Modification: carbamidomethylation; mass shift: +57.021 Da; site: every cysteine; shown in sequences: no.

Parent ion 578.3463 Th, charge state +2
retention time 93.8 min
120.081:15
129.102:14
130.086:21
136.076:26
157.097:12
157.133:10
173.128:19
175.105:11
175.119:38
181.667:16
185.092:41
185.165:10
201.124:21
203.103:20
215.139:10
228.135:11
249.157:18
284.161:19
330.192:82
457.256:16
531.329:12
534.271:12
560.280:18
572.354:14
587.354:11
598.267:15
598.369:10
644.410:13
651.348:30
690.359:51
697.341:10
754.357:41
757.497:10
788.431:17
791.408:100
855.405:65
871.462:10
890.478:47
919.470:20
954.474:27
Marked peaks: 175.12 y1, 531.33 y5, 644.41 y6, 757.50 y7
Candidate: AAQQLLVASVR (good)
PTMs: none
Molecular formula: C50H90N16O15
Monoisotopic mass: 1154.6772 Da
Precursor mass error: +0.8 ppm
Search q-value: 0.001
Protein match: UPF0749 protein Rv1823 (Rv1823, P9WFG1)
Position in protein: 99-109
Precursor neutral mass: 1154.678 Da
Residues the ladder does not order: A1-Q4, V7-V10

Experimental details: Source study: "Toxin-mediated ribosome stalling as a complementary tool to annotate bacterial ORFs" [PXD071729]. Origin (species): Mycobacterium tuberculosis H37Rv. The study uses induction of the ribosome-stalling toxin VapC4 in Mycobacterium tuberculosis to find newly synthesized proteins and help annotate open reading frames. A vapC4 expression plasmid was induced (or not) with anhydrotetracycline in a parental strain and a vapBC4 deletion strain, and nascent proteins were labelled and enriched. Enzyme: trypsin. Source instrument: Orbitrap Eclipse.